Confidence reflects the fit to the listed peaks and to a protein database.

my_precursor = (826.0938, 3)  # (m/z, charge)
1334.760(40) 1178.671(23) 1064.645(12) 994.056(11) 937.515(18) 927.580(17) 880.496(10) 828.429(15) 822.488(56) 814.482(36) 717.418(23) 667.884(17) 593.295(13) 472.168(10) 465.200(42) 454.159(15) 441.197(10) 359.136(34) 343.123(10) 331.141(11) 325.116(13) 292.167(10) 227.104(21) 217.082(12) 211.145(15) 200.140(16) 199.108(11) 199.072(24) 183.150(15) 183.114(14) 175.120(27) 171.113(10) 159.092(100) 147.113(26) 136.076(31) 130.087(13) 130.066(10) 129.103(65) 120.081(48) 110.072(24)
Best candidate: EGSSELDDPLVGVNHLAENLLVR
Certainty: probable, 90%
Also possible: nothing close
Modifications: none
Backbone bonds with an ion: 8 of 22
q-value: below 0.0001
Neutral mass: 2475.260 Da
Residues whose order the peaks leave open: E1-E5, P9-L10, G12-V13, N14-L16, A17-V22
Fragment annotation: 175.120 [y1], 814.482 [y7], 1178.671 [y10], 1334.760 [y12], 667.884 [y12 2+], 717.418 [y13 2+], 822.488 [y15 2+], 937.515 [y17 2+], 994.056 [y18 2+], 343.123 [b4-H2O], 472.168 [b5-H2O], 441.197 [int. LDDP], 110.072 [immonium H]

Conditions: Protease: trypsin. Method used for fragmentation: HCD.